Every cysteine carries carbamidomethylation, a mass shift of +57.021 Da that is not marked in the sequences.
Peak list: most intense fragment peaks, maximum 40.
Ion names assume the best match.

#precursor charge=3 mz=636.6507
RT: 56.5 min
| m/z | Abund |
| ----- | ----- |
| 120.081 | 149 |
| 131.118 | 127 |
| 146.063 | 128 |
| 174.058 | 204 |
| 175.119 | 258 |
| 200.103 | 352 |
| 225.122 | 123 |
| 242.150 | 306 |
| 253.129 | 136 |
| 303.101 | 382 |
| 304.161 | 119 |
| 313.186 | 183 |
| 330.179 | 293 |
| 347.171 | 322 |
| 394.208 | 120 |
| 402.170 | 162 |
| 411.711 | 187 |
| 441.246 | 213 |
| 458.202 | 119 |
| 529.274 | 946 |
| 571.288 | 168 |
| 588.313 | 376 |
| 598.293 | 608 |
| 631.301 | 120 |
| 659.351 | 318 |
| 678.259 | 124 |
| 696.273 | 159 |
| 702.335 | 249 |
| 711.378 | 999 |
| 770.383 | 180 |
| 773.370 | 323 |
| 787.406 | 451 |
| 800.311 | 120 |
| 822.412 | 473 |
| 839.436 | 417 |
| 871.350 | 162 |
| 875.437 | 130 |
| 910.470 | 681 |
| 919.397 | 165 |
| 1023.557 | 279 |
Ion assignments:
- y1, 175.119
- y2, 304.161
- y4, 529.274
- y5, 696.273
- b2, 242.150
- b3, 313.186
- b4, 441.246
- b5, 588.313
- b6, 659.351
- b7, 787.406
- y5-H3PO4, 598.293
- y5-H2O, 678.259
- y6-H3PO4, 711.378
- y7-H3PO4, 839.436
- y7-H2O, 919.397
- y8-H3PO4, 910.470
- y9-H3PO4, 1023.557
- b2-NH3, 225.122
- b5-NH3, 571.288
- b7-NH3, 770.383
- internal QA, 200.103
- internal AQF, 347.171
- immonium F, 120.081
Shortlist:
- IQAQFAQLAQLS(+79.97)PQER	0.99
Matched intensity: 70%; Bonds covered: 10 of 15; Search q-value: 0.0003; Protein: Signal transducer and activator of transcription 5A (STAT5A, P42229); Location: 182-197; Species: Homo sapiens; Residues whose order the peaks leave open: I1-Q2, L8-L11, P13-Q14

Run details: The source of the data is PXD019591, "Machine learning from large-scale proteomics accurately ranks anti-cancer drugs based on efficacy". This one is from Homo sapiens. Experimental condition: material: cancer cell line. Digestion: trypsin. Instrument for these spectra: Q Exactive Plus.